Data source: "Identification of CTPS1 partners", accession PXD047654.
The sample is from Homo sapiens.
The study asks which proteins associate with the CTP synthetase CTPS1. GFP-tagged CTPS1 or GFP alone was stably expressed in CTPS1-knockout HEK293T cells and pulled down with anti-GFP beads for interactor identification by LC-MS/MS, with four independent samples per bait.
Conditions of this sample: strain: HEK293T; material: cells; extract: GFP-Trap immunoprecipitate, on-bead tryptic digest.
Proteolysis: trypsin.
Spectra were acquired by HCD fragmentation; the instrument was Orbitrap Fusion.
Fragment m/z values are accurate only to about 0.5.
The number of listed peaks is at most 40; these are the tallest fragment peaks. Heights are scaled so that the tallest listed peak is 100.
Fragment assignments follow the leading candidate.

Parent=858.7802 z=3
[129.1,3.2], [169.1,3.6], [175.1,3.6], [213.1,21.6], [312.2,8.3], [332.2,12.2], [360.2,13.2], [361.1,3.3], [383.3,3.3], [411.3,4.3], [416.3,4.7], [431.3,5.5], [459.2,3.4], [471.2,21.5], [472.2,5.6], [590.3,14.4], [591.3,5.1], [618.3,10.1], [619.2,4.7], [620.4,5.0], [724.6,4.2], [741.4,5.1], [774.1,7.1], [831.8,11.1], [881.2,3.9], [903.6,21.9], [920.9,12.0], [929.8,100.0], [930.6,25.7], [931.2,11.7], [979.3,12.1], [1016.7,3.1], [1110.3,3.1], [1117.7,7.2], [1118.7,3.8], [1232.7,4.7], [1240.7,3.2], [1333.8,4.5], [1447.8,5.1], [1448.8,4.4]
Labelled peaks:
ion	m/z
y1	175.1
y3	416.3
y7	903.6
y8	1016.7
y9	1117.7
y10	1232.7
y11	1333.8
y12	1447.8
y12++	724.6
y13++	774.1
y14++	831.8
y15++	881.2
y16++	929.8
y17++	979.3
y19++	1110.3
b4	471.2
b5	618.3
a5	590.3
y16-H2O++ or y16-NH3++	920.9
b4 iso1	472.2
b5 iso1	619.2
y9 iso1	1118.7
y12 iso1	1448.8
Assignment: [Gln->pyro-Glu]-QFPDFVPVDVNTDTIPFKDKIR
Posterior probability: 0.99
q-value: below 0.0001
Protein match: ATP-dependent RNA helicase DDX55 (DDX55, Q8NHQ9)
Residues: 470-491
Measured neutral mass: 2573.319 Da
Residues the ladder does not order: Q1-P3, P16-D19, K20-I21